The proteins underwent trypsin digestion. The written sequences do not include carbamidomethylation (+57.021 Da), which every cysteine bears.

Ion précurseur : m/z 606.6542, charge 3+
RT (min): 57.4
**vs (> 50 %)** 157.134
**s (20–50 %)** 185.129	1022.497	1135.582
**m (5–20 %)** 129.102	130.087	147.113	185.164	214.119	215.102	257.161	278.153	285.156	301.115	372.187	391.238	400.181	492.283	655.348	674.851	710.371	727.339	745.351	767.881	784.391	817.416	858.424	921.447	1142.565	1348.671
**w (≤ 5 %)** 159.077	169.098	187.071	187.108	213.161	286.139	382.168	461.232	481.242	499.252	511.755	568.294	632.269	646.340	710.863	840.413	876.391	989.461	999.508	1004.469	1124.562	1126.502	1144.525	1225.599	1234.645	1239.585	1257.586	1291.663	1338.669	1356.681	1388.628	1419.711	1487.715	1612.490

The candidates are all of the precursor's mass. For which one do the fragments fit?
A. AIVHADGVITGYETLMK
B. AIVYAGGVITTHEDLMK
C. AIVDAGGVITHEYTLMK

Best fit: C
Per candidate, the matched b and y ions number 8 for A, 6 for B and 20 for C.

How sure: 99%
Fragment ions: y1-H2O 129.102; y1-NH3 130.087; y1 147.113; a2 157.134; internal DA-CO 159.077; b2 185.129; internal IV-CO 185.164; internal DA 187.071; internal VD-CO 187.108; internal IV 213.161; internal GGV 214.119; internal VD 215.102; y2 278.153; internal AGGV 285.156; internal VDA 286.139; internal DAGG 301.115; y3 391.238; y7++ 461.232; internal ITHE 481.242; y4 492.283; y8++ 511.755; y9++ 568.294; y11++ 646.340; y5 655.348; y12++ 674.851; y13++ 710.371; y14++ 767.881; y6 784.391; y15++ 817.416; y7 921.447; y8 1022.497; y9 1135.582; y10 1234.645; y11 1291.663